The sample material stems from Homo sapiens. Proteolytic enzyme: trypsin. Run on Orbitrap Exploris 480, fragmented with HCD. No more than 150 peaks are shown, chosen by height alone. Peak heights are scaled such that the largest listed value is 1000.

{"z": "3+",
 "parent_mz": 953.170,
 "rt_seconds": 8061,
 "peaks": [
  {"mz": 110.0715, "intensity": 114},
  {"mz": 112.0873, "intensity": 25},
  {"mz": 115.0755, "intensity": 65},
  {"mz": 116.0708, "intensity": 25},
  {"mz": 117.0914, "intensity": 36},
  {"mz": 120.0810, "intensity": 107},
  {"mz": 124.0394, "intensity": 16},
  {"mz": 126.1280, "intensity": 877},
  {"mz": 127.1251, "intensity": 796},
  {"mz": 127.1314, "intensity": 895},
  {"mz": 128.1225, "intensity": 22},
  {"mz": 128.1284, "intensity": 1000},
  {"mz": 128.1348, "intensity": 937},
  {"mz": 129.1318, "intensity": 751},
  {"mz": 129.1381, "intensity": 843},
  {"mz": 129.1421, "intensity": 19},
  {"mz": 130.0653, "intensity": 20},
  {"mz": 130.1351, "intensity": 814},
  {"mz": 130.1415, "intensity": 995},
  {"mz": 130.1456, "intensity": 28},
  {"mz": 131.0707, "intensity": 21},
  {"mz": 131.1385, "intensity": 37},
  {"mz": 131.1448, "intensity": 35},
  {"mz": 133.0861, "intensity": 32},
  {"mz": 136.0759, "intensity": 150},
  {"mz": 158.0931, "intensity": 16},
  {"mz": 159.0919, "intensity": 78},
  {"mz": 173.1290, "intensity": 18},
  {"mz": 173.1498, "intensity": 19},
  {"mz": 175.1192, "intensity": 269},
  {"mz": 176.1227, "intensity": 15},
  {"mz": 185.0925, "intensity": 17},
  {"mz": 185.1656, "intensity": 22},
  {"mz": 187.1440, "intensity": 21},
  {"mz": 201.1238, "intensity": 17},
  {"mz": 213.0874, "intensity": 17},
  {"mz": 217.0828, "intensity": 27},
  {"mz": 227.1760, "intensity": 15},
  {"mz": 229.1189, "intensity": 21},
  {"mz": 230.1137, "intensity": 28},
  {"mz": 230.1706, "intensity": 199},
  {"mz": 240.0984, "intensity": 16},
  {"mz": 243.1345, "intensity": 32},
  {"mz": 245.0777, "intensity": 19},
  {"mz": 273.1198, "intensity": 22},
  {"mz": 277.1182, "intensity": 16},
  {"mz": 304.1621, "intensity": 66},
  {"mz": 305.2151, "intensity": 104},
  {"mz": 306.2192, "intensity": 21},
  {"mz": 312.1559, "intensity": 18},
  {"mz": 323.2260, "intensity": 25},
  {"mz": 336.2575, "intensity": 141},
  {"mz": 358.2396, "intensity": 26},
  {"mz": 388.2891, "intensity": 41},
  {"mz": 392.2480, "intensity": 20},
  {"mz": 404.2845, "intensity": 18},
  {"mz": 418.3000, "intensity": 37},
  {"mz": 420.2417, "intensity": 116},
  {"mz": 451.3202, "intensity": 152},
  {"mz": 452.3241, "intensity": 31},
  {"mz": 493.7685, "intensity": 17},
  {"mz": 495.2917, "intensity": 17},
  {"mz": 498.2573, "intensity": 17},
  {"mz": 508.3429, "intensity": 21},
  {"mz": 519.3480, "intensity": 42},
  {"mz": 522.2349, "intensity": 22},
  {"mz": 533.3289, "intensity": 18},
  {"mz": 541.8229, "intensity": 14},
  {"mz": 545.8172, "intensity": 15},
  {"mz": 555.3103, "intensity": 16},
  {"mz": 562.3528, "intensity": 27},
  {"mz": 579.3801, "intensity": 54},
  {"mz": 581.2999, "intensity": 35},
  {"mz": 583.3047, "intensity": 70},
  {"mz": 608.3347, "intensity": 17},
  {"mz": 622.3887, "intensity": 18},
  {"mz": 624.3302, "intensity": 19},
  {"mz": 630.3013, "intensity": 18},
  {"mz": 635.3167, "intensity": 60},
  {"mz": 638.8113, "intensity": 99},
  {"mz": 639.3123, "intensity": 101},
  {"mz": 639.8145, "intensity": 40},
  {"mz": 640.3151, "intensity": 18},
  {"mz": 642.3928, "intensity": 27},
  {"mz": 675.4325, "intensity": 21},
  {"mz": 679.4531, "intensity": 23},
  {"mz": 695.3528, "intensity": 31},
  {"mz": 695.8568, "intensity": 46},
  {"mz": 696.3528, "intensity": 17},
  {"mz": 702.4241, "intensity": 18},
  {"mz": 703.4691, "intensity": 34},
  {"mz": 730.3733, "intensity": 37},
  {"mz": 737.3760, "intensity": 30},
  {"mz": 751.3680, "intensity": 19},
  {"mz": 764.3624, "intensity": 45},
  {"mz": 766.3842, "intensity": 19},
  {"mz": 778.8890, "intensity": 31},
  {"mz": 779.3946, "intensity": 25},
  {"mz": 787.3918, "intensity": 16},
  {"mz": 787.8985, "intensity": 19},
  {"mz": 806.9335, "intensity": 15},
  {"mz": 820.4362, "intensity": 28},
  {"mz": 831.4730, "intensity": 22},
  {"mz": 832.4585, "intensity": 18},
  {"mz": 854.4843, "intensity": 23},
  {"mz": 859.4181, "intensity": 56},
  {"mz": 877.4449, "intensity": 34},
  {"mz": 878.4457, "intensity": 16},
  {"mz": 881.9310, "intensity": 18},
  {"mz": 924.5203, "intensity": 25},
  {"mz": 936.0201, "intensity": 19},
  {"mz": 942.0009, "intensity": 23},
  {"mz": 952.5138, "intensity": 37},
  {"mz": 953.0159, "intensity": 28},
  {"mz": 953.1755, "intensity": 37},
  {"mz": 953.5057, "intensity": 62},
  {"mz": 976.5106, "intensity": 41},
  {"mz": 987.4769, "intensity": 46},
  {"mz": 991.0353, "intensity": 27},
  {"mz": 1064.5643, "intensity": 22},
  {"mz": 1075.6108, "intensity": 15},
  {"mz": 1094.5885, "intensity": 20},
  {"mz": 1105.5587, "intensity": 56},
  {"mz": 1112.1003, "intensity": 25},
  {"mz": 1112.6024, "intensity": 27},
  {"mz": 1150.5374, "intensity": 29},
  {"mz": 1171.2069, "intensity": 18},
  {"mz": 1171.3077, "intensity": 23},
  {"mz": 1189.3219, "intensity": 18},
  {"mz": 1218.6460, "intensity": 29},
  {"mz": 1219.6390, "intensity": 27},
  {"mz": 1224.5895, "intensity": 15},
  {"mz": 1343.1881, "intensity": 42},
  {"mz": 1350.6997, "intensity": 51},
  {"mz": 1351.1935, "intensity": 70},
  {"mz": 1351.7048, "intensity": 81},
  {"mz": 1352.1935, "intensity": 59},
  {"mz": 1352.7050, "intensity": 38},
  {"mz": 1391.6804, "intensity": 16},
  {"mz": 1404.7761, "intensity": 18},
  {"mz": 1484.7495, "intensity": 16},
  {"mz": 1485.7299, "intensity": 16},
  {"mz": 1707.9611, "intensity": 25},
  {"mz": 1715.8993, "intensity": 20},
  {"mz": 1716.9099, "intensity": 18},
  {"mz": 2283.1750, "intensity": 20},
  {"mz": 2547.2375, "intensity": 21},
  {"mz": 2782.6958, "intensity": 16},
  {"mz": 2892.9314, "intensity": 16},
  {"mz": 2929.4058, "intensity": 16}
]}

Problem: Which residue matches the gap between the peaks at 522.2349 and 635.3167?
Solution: Difference 113.0818, in line with leucine or isoleucine (L/I) (residue mass 113.0841).

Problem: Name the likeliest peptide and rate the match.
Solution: [TMTpro]-DYFEQYGK[TMTpro]IEVIEIMTDR (99%)

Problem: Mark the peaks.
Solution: 112.0873 -> Imm-R-NH3, 120.0810 -> Imm-F, 126.1280 -> reporter, 127.1251 -> reporter, 127.1314 -> reporter, 128.1225 -> reporter, 128.1284 -> reporter, 128.1348 -> reporter, 129.1318 -> reporter, 129.1381 -> reporter, 129.1421 -> reporter, 130.1351 -> reporter, 130.1415 -> reporter, 130.1456 -> reporter, 131.1385 -> reporter, 131.1448 -> reporter, 136.0759 -> Imm-Y, 158.0931 -> y1-NH3+, 175.1192 -> y1+, 176.1227 -> y1+ M+1, 273.1198 -> y2-NH3+, 305.2151 -> whole tag, 306.2192 -> whole tag M+1, 392.2480 -> a1+, 420.2417 -> b1+, 522.2349 -> y4+, 555.3103 -> a2+, 583.3047 -> b2+, 635.3167 -> y5+, 675.4325 -> internal K[TMTpro]IE, 730.3733 -> b3+, 764.3624 -> y6+, 820.4362 -> b8++, 854.4843 -> y12++, 859.4181 -> b4+, 877.4449 -> y7+, 878.4457 -> y7+ M+1, 936.0201 -> y13++, 953.1755 -> precursor+++, 953.5057 -> precursor+++ M+1, 976.5106 -> y8+, 987.4769 -> b5+, 991.0353 -> b11++, 1064.5643 -> y15++, 1105.5587 -> y9+, 1112.1003 -> b13++, 1112.6024 -> b13++ M+1, 1150.5374 -> b6+, 1218.6460 -> y10+, 1219.6390 -> y10+ M+1, 1707.9611 -> y12+

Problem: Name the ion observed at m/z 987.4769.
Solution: The signal at m/z 987.4769 is annotated b5+: the first 5 residues (DYFEQ), charge 1+.

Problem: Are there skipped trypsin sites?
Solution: Cleavage was missed after K8, for a total of 1.

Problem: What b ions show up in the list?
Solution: b1, b2, b3, b4, b5, b6, b8, b11 and b13.

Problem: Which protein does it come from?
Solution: Heterogeneous nuclear ribonucleoprotein A1 (HNRNPA1, P09651), residues 123 to 140 (not unique: other genes encoding it, 2).